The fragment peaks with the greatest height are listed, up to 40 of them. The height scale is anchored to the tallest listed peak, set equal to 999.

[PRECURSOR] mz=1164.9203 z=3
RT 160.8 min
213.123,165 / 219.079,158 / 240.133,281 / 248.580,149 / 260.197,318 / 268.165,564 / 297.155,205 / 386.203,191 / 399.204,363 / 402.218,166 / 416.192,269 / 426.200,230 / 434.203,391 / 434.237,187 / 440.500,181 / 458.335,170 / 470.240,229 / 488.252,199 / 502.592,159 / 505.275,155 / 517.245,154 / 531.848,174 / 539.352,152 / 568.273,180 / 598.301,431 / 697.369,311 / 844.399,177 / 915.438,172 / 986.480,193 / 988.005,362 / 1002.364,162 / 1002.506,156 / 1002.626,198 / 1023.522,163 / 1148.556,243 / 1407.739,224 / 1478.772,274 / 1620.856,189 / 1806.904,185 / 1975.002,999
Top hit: FGVSAAPAVMAGAVM[Oxidation]AAPAGEAAAAEEKTEFDVVLK
Chance of being right: 0.70
Next best: FGVSAAPAVM[Oxidation]AGAVMAAPAGEAAAAEEKTEFDVVLK, probability 0.20
The fragments leave the site open.
Taxon: Chlorobaculum tepidum
Identified fragments, taking the likeliest candidate: 1975.002 [y19], 268.165 [internal PAV], 399.204 [internal PAVM], 988.005 [y19(2+)], 260.197 [y2], 240.133 [internal AAP], 1478.772 [y13], 426.200 [internal PAGEA], 470.240 [internal PAVMA], 1407.739 [y12], 297.155 [internal APAG], 1620.856 [y15], 1806.904 [y17], 458.335 [y4], 1023.522 [y20(2+)], 1002.506 [b11]

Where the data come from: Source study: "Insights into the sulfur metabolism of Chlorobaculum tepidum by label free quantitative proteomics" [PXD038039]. This one is from Chlorobaculum tepidum TLS. Recorded for this sample: material: whole cell lysate; time: 40 hours post incubation. enzyme=trypsin. Fragmentation technique: HCD.